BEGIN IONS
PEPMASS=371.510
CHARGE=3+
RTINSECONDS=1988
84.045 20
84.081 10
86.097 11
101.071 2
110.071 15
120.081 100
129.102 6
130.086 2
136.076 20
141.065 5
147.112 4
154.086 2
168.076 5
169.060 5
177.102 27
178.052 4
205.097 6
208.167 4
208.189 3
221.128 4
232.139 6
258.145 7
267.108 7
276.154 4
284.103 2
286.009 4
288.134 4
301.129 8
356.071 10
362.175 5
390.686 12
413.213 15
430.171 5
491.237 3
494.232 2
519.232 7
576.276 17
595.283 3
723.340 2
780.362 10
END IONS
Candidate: QGFGFYHEK
Probability: 99%
Calculated mass: 1111.5087 Da; Cleavages seen: 6 of 8; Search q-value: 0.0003; Protein match: Aminopeptidase N (RAM_34975, A0A9R0P384); Position in protein: 242-250; Taxon: Amycolatopsis mediterranei; Neutral mass: 1111.508 Da; Order not shown by the fragments: Q1-F3
Labelled peaks: {"84.045": "immonium E-H2O", "84.081": "immonium K-NH3", "101.071": "a1", "110.071": "immonium H", "120.081": "immonium F", "129.102": "y1-H2O", "130.086": "y1-NH3", "136.076": "immonium Y", "147.112": "y1", "168.076": "b2-H2O", "169.060": "b2-NH3", "177.102": "internal-GF-CO", "205.097": "internal-GF", "258.145": "y2-H2O", "267.108": "internal-HE", "276.154": "y2", "301.129": "internal-YH", "362.175": "y5++", "390.686": "y6++", "413.213": "y3", "430.171": "internal-YHE", "519.232": "b5-H2O", "576.276": "y4", "723.340": "y5", "780.362": "y6"}

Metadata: Sample species: Amycolatopsis mediterranei S699. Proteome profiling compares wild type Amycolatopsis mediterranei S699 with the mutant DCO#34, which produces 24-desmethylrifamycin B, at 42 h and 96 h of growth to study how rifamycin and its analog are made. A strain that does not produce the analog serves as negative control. Recorded for this sample: material: cells. Digestion protease: trypsin. The instrument used was Q Exactive.